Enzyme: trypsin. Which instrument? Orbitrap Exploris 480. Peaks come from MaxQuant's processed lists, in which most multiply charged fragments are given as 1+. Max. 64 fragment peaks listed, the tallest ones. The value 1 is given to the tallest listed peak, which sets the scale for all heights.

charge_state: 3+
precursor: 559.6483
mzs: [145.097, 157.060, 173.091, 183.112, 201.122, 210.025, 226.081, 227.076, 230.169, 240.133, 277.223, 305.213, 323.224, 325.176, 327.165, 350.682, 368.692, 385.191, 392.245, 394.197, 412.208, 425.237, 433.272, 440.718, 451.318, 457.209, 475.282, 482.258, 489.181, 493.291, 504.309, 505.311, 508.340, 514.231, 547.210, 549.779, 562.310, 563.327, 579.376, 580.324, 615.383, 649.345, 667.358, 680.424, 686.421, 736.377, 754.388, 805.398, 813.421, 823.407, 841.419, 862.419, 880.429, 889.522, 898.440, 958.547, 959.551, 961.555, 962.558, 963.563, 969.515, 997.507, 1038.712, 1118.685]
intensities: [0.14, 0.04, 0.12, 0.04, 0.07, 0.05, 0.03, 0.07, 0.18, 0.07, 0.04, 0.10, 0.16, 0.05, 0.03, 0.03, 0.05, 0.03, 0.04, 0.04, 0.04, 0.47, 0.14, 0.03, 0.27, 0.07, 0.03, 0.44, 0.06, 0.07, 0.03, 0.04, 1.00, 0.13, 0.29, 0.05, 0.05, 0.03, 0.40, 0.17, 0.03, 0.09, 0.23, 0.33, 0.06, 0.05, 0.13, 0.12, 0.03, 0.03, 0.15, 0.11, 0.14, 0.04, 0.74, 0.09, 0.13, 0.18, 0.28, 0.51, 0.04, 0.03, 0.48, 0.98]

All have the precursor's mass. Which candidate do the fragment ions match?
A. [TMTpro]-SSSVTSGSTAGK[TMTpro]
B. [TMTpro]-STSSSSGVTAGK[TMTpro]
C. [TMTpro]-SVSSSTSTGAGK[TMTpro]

The peptide is [TMTpro]-STSSSSGVTAGK[TMTpro] (B).

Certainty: 99%
Fragment matches:
305.213: tag ion
392.245: b1
451.318: y1
475.282: b2-H2O
493.291: b2
508.340: y2
562.310: b3-H2O
579.376: y3
580.324: b3
649.345: b4-H2O
667.358: b4
680.424: y4
736.377: b5-H2O
754.388: b5
813.421: a6
823.407: b6-H2O
841.419: b6
880.429: b7-H2O
898.440: b7
969.515: a8
997.507: b8